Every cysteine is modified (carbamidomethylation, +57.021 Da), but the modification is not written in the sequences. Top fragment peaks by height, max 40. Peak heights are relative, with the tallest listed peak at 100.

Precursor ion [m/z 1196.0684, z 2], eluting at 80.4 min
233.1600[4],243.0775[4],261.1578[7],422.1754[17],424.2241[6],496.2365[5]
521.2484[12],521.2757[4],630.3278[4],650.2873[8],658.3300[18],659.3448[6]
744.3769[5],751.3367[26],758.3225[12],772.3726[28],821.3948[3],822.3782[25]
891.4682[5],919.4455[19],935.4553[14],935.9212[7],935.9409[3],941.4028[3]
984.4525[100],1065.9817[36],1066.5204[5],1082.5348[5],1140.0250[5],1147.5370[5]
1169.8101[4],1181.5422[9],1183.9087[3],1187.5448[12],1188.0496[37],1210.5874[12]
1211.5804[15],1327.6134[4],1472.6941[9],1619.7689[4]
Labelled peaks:
  422.1754 y3 +CSR
  521.2484 y4 +V
  650.2873 y5 +E
  751.3367 y6 +T
  822.3782 y7 +A
  935.4553 y8 +L
  1082.5348 y9 +F
  1210.5874 y10 +Q
  1472.6941 y12 +FD
  1619.7689 y13 +F
  935.9212 y15++ +HN
  984.4525 y16++ +P
  1065.9817 y17++ +Y
  261.1578 b2 +IF
  424.2241 b3 +Y
  521.2757 b4 +P
  658.3300 b5 +H
  772.3726 b6 +N
  919.4455 b7 +F
  1066.5204 b8 +F
  1181.5422 b9 +D
  935.9409 b15++
  744.3769 a6
  1187.5448 precursor-NH3++
  758.3225 int. PHNFFD
  1211.5804 y10 iso1
Interpretation: IFYPHNFFDQFLATEVCSR (firm, 99%)
Modified residues: only the fixed ones
Theoretical neutral mass: 2390.1154 Da
Error: +2.9 ppm
Explained intensity: 82%
Protein: Gastric triacylglycerol lipase (LIPF, P07098)
Position in protein: 230-248
Species: Homo sapiens

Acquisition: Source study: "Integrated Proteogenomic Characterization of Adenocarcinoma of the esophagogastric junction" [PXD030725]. The sample comes from Homo sapiens. Sample conditions: material: esophagogastric junction tissue. Cleavage enzyme: trypsin. Instrument for these spectra: autoflex.